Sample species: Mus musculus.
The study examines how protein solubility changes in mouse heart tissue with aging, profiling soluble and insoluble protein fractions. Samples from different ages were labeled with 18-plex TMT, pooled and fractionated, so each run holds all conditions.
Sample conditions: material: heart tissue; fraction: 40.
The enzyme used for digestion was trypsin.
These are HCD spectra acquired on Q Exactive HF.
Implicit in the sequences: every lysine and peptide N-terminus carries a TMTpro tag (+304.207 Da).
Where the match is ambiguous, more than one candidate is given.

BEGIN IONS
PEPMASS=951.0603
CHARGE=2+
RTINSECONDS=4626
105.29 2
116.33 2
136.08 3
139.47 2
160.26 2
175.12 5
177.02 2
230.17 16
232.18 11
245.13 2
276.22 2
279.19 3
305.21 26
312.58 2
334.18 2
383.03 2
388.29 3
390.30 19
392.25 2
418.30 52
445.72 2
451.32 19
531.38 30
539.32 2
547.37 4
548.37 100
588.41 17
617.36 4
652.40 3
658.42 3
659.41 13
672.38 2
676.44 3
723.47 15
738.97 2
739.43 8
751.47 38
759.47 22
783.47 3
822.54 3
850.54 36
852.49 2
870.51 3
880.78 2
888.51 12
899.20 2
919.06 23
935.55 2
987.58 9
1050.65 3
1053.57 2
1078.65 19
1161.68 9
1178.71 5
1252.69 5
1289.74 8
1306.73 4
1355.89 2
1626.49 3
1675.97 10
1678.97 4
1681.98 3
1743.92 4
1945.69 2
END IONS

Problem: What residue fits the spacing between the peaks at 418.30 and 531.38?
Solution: Spacing 113.08 -> leucine or isoleucine (L/I), residue mass 113.08.

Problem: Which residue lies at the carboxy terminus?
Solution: The residue is lysine (K).

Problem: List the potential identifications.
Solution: ILGYVVEM(ox)QPK
Confidence in the match: 99%
Close rivals: none

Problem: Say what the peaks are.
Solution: 136.08 immonium Y | 305.21 tag ion | 334.18 int. LGY | 390.30 a1 | 418.30 b1 | 451.32 y1 | 531.38 b2 | 548.37 y2 | 588.41 b3 | 658.42 y3-18 | 659.41 y3-17 | 676.44 y3 | 723.47 a4 | 751.47 b4 | 759.47 y4-64 | 822.54 a5 | 850.54 b5 | 888.51 y5-64 | 919.06 precursor-64^2+ | 987.58 y6-64 | 1050.65 a7 | 1078.65 b7 | 1161.68 b8-64 | 1289.74 b9-64 | 1306.73 y9-64